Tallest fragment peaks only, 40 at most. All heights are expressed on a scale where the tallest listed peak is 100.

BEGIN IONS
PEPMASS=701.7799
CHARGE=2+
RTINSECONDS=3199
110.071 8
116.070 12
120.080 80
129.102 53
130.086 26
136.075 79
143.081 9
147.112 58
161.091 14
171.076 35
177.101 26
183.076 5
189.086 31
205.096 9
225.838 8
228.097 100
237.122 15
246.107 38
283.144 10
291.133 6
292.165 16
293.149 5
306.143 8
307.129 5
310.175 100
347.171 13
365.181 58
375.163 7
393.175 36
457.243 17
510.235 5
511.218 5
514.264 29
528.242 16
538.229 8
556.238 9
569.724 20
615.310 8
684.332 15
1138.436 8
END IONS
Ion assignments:
147.112  y1 +K
1138.436  y8
569.724  y8 2+
129.102  y1-H2O
130.086  y1-NH3
237.122  a2
136.075  immonium Y
Top candidate: TYPWQC[Carbamidomethyl]MEC[Carbamidomethyl]K
How sure: toss-up
Neutral mass: 1401.545 Da

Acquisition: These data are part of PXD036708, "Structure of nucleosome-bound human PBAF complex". Sampled organism(s): Homo sapiens. The sample: strain: Expi293F; material: purified recombinant PBAF complex bound to acetylated nucleosome; treatment: DSS cross-linking with ADP-BeF3. Proteins were subjected to digestion with trypsin. Instrument used: Q Exactive. Fragmentation used: HCD.